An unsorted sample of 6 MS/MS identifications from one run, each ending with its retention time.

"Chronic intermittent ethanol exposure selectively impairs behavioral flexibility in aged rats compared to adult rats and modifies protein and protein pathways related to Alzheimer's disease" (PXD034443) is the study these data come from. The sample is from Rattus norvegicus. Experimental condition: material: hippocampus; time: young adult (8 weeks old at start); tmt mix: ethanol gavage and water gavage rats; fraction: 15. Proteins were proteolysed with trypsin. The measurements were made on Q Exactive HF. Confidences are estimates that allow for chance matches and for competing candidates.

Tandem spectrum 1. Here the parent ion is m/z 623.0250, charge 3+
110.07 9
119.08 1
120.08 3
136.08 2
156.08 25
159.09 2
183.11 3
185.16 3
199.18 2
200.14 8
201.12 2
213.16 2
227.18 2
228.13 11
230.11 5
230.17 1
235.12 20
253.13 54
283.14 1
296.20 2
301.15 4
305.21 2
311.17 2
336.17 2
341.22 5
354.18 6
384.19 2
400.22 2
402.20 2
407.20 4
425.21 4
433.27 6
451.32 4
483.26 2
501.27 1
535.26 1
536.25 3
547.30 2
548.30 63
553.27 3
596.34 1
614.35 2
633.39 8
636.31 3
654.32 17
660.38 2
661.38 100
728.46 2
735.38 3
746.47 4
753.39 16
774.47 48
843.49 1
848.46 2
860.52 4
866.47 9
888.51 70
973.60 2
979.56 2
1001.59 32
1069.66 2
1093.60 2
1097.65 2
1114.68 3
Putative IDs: {"[TMTpro]-QDLINLLVTQATPH": "99%"}
Peak labels: 110.07 (immonium H), 156.08 (y1), 183.11 (internal VT-H2O), 185.16 (internal LV-CO), 199.18 (internal LI-CO), 200.14 (internal IN-CO), 201.12 (internal VT), 213.16 (internal LV), 227.18 (internal LI), 228.13 (internal IN), 230.11 (internal TQ), 235.12 (y2-H2O), 253.13 (y2), 283.14 (internal TQA-H2O), 301.15 (internal TQA), 305.21 (cleaved tag), 336.17 (y3-H2O), 341.22 (internal LIN), 354.18 (y3), 400.22 (internal VTQA), 402.20 (internal TQAT), 407.20 (y4-H2O), 425.21 (y4), 433.27 (b1), 535.26 (y5-H2O), 536.25 (y5-NH3), 548.30 (b2), 553.27 (y5), 633.39 (a3), 636.31 (y6-H2O), 654.32 (y6), 661.38 (b3), 735.38 (y7-H2O), 746.47 (a4), 753.39 (y7), 774.47 (b4), 848.46 (y8-H2O), 860.52 (a5), 866.47 (y8), 888.51 (b5), 973.60 (a6), 979.56 (y9), 1001.59 (b6), 1093.60 (y10), 1097.65 (b7-NH3), 1114.68 (b7)
RT: 98.2 min

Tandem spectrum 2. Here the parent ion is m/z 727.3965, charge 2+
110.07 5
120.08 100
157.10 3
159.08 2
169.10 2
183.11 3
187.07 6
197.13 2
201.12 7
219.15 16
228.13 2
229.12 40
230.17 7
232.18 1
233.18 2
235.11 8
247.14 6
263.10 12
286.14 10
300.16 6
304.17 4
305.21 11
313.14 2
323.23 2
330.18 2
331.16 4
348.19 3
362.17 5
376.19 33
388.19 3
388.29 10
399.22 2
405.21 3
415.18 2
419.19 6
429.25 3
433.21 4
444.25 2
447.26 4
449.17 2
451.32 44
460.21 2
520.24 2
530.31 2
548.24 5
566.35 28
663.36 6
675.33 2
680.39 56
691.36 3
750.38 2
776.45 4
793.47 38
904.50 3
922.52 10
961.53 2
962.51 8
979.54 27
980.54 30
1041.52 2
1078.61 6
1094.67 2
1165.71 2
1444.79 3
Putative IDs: {"IDFVGELNDK[TMTpro]": "99%"}
Peak labels: 120.08 (immonium F), 157.10 (internal VG), 159.08 (internal GE-CO), 187.07 (internal GE), 201.12 (a2), 219.15 (internal FV-CO), 228.13 (internal LN), 229.12 (b2), 235.11 (internal DF-CO), 247.14 (internal FV), 263.10 (internal DF), 286.14 (internal VGE), 300.16 (internal GEL), 304.17 (internal FVG), 305.21 (cleaved tag), 348.19 (a3), 362.17 (internal DFV), 376.19 (b3), 399.22 (internal VGEL), 419.19 (internal DFVG), 433.21 (internal FVGE), 451.32 (y1), 566.35 (y2), 663.36 (y3-NH3), 680.39 (y3), 776.45 (y4-NH3), 793.47 (y4), 904.50 (y5-H2O), 922.52 (y5), 961.53 (y6-H2O), 962.51 (y6-NH3), 979.54 (y6), 980.54 (y6 13C), 1078.61 (y7)
RT: 67.5 min

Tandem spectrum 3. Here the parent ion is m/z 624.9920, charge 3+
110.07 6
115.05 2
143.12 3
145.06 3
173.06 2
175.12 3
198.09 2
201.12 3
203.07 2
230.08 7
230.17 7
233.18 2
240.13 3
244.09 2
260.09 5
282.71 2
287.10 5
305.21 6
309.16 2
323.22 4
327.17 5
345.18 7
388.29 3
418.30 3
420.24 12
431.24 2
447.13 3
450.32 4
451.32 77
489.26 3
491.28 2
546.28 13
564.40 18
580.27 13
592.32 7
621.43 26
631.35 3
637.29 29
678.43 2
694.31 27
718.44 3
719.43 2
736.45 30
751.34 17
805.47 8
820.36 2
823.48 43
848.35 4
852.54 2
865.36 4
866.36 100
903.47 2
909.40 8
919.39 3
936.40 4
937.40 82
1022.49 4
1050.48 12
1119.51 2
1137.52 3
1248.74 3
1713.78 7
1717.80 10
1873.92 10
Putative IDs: {"[TMTpro]-DC[Carbamidomethyl]GGGDALSN[Deamidated]GIK[TMTpro]": "99%"}
Peak labels: 115.05 (internal GG), 145.06 (internal GD-CO), 173.06 (internal GD), 201.12 (internal LS), 203.07 (internal SN[Deamidated]), 230.08 (internal GGD), 244.09 (internal GDA), 260.09 (internal SN[Deamidated]G), 282.71 (y2^2), 287.10 (internal GGGD), 305.21 (cleaved tag), 420.24 (b1), 451.32 (y1), 564.40 (y2), 580.27 (b2), 621.43 (y3), 637.29 (b3), 694.31 (b4), 718.44 (y4-H2O), 719.43 (y4-NH3), 736.45 (y4), 751.34 (b5), 805.47 (y5-H2O), 823.48 (y5), 848.35 (b6-H2O), 866.36 (b6), 909.40 (a7), 919.39 (b7-H2O), 937.40 (b7), 1022.49 (a8), 1050.48 (b8), 1119.51 (b9-H2O), 1137.52 (b9)
RT: 50.8 min

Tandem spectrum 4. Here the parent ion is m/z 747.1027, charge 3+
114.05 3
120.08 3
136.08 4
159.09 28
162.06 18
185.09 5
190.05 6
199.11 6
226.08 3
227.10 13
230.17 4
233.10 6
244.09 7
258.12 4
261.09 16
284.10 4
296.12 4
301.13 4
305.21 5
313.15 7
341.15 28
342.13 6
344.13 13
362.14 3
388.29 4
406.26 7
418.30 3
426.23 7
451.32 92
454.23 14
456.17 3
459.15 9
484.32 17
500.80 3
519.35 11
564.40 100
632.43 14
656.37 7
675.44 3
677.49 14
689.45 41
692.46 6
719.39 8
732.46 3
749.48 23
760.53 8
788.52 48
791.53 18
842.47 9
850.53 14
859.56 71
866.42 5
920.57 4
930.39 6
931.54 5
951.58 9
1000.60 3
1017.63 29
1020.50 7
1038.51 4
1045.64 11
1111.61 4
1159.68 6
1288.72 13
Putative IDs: {"[TMTpro]-TILGVAWNETTGQIK[TMTpro]": "99%"}
Peak labels: 159.09 (immonium W), 226.08 (internal NE-H2O), 244.09 (internal NE), 258.12 (internal AW), 301.13 (internal WN), 305.21 (cleaved tag), 406.26 (b1), 451.32 (y1), 519.35 (b2), 564.40 (y2), 632.43 (b3), 675.44 (y3-NH3), 689.45 (b4), 692.46 (y3), 732.46 (y4-NH3), 749.48 (y4), 760.53 (a5), 788.52 (b5), 850.53 (y5), 859.56 (b6), 951.58 (y6), 1045.64 (b7), 1159.68 (b8), 1288.72 (b9)
RT: 87.1 min

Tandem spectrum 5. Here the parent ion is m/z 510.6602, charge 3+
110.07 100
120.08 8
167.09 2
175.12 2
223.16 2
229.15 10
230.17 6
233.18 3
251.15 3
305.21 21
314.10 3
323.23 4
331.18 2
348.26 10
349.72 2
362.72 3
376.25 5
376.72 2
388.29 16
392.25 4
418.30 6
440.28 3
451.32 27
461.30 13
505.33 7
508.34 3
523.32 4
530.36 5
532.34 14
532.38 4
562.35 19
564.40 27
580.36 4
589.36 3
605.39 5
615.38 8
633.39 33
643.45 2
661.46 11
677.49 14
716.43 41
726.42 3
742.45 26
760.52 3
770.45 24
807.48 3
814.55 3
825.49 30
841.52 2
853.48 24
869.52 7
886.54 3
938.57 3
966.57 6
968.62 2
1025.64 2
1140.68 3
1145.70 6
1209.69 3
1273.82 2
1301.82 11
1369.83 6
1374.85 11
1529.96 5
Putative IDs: {"[TMTpro]-SIGPGHLIK[TMTpro]": "99%"}
Peak labels: 110.07 (immonium H), 223.16 (internal HL-CO), 251.15 (internal HL), 305.21 (cleaved tag), 392.25 (b1), 451.32 (y1), 505.33 (b2), 562.35 (b3), 564.40 (y2), 677.49 (y3), 716.43 (b5), 814.55 (y4), 825.49 (a6), 853.48 (b6), 938.57 (a7), 966.57 (b7), 968.62 (y6), 1025.64 (y7), 1529.96 (p)
RT: 48.1 min

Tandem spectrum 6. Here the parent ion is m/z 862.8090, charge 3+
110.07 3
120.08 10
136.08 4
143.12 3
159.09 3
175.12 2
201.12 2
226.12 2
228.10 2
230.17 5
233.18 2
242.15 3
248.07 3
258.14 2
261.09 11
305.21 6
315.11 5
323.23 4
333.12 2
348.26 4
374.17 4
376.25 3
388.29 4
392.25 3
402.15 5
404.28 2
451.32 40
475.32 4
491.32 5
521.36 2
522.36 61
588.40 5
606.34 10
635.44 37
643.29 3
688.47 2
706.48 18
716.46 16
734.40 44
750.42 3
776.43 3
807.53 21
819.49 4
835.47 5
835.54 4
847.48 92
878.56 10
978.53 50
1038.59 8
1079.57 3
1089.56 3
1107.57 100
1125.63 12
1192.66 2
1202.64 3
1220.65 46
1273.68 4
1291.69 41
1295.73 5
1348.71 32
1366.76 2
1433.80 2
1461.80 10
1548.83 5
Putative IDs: {"[TMTpro]-SVDQLMELAGLSC[Carbamidomethyl]ATAIAK[TMTpro]": "99%"}
Peak labels: 201.12 (internal LS), 242.15 (internal QL), 248.07 (internal SC[Carbamidomethyl]), 258.14 (internal GLS), 261.09 (internal ME), 305.21 (cleaved tag), 315.11 (internal C[Carbamidomethyl]AT-H2O), 333.12 (internal C[Carbamidomethyl]AT), 374.17 (internal LME), 392.25 (b1), 451.32 (y1), 491.32 (b2), 522.36 (y2), 606.34 (b3), 635.44 (y3), 688.47 (y4-H2O), 706.48 (y4), 734.40 (b4), 807.53 (y5), 819.49 (a5), 847.48 (b5), 878.56 (y6), 978.53 (b6), 1038.59 (y7), 1079.57 (a7), 1089.56 (b7-H2O), 1107.57 (b7), 1125.63 (y8), 1192.66 (a8), 1202.64 (b8-H2O), 1220.65 (b8), 1273.68 (b9-H2O), 1291.69 (b9), 1295.73 (y10), 1348.71 (b10), 1366.76 (y11), 1433.80 (a11), 1461.80 (b11), 1548.83 (b12)
RT: 100.0 min